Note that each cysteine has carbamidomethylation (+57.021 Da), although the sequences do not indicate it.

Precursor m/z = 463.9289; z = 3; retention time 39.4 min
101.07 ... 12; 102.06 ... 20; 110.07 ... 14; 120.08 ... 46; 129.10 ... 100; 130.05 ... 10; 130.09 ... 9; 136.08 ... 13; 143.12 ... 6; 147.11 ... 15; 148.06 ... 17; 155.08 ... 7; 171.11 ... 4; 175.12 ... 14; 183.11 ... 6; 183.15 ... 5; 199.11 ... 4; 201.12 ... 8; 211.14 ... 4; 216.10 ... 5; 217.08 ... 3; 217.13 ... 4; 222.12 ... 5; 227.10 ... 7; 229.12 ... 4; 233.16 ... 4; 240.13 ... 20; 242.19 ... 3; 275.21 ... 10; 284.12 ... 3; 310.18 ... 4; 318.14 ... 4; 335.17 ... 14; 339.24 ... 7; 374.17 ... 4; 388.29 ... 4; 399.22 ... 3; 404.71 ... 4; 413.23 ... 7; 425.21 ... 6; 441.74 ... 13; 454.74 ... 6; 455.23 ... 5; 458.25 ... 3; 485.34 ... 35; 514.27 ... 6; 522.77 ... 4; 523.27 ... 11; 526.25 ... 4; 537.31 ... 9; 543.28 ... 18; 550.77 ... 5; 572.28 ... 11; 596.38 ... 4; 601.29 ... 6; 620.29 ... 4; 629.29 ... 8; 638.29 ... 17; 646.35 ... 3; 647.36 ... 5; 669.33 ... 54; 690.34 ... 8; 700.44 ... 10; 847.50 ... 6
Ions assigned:
- 147.11: y(1) +K
- 275.21: y(2) +K
- 388.29: y(3) +L
- 485.34: y(4) +P
- 700.44: y(6) +SQ
- 847.50: y(7) +F
- 537.31: y(9) 2+ +PE
- 543.28: b(5)
- 690.34: b(6) +F
- 129.10: y(1)-H2O
- 130.09: y(1)-NH3
- 596.38: y(5)-NH3
- 199.11: b(4)-NH3 2+
- 526.25: b(5)-NH3
- 458.25: p-NH3 3+
- 339.24: internal-PLK
- 374.17: internal-PEF
- 101.07: Q immonium
- 102.06: E immonium
- 120.08: F immonium
Proposed peptides:
* KTSPEFSQPLKK: near certain
Theoretical neutral mass: 1388.7664 Da | Precursor error: -1.1 ppm | Matched intensity: 47% | Cleavages seen: 7 of 11 | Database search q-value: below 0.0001 | Protein: Thioredoxin-related transmembrane protein 1 (Tmx1, Q8VBT0) | Species: Mus musculus | Precursor neutral mass: 1388.765 Da | Order taken from the database: K1-S3, P4-E5, S7-Q8

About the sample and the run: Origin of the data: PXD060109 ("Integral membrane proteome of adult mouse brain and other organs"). Organism(s): Mus musculus. Conditions of this sample: genotype: wild type; material: lung; extract: integral membrane fraction (carbonate-extracted); time: adult. Proteins were cut into peptides with trypsin.